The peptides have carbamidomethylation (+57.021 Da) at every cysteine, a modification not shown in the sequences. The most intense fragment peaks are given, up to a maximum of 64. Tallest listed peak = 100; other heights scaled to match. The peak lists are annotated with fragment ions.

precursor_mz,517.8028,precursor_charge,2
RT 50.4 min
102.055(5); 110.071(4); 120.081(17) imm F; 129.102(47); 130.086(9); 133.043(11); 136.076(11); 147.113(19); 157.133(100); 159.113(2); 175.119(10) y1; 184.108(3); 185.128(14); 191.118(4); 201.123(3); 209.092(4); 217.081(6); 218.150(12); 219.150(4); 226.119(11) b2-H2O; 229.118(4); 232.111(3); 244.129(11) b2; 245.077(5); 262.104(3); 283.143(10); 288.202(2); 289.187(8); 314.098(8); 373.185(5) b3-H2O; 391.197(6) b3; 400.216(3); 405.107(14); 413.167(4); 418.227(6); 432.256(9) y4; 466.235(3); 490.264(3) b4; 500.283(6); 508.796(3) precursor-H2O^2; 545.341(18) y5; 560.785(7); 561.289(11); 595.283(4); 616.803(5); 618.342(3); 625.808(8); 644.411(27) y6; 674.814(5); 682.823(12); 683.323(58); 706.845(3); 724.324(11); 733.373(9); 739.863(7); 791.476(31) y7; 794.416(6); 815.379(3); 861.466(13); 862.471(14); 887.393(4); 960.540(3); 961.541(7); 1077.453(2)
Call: DKFVIVASR - 85%; KDFVEKIR - 10%
Mods: none
Chemical formula: C47H79N13O13
Theoretical neutral mass: 1033.5920 Da
Protein match: 3'(2'),5'-bisphosphate nucleotidase CysQ (cysQ, A0AAQ0RTL5)
Position in protein: 167-175
Organism: Bacteroides intestinalis
Observed mass: 1033.591 Da
Looks chimeric with: AIDECVKDTVEAAK, charge 3, m/z 516.92; its peaks: 147.113 -> y1, 185.128 -> b2, 218.150 -> y2, 289.187 -> y3, 418.227 -> y4, 618.342 -> y6, 733.373 -> y7, 861.466 -> y8, 960.540 -> y9

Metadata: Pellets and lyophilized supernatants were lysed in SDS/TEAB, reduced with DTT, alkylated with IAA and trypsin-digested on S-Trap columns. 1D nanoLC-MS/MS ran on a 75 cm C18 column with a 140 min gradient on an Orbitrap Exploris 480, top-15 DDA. The proteins underwent trypsin digestion. The spectra come from Orbitrap Exploris 480, and fragmentation was by HCD.